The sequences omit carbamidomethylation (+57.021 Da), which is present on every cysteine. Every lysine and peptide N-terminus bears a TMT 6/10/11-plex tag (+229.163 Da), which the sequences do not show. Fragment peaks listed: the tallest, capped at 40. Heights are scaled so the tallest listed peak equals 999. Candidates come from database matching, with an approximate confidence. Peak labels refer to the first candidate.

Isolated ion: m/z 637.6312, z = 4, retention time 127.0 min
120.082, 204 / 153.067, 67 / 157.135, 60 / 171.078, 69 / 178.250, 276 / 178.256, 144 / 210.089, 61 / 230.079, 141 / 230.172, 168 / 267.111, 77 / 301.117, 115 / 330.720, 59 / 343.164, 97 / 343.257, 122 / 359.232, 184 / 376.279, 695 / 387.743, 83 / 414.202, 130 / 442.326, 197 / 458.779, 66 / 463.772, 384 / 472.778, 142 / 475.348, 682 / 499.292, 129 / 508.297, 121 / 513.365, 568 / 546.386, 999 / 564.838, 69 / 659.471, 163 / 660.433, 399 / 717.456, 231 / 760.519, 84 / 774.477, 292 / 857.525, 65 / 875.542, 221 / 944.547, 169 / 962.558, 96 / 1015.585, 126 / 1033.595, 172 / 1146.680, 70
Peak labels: 120.082 (Imm-F) | 230.079 (int. DN) | 230.172 (cleaved tag) | 301.117 (int. ADN) | 343.164 (int. DNL) | 343.257 (b1) | 376.279 (y1) | 414.202 (int. LADN) | 442.326 (b2) | 475.348 (y2) | 513.365 (b3) | 546.386 (y3) | 659.471 (y4) | 660.433 (b4) | 717.456 (b5) | 760.519 (y5) | 774.477 (b6) | 875.542 (y6) | 944.547 (y17++) | 962.558 (b8) | 1015.585 (b9-H2O) | 1033.595 (b9) | 1146.680 (b10)
ID: IVAFGGTSALADNLLDTIAVK, secure
Mods: only the fixed ones
Molecular formula: C110[13C]8H197N25[15N]2O34
Precursor error: +9.1 ppm
Backbone bonds with an ion: 15 of 20
Protein match: Putative cell wall binding repeat 2-containing protein (Dhaf_2155, B8FS51)
Protein positions: 316-336
Organism: Desulfitobacterium hafniense
Residues whose order the peaks leave open: T7-S8, A11-L15

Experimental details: The sample was prepared from Desulfitobacterium hafniense DCB-2. Experimental condition: strain: DCB-2; material: cells; extract: OFF-Gel peptide fraction; fraction: 01. Proteolysis was carried out with trypsin. Measured on Orbitrap Fusion Lumos (HCD).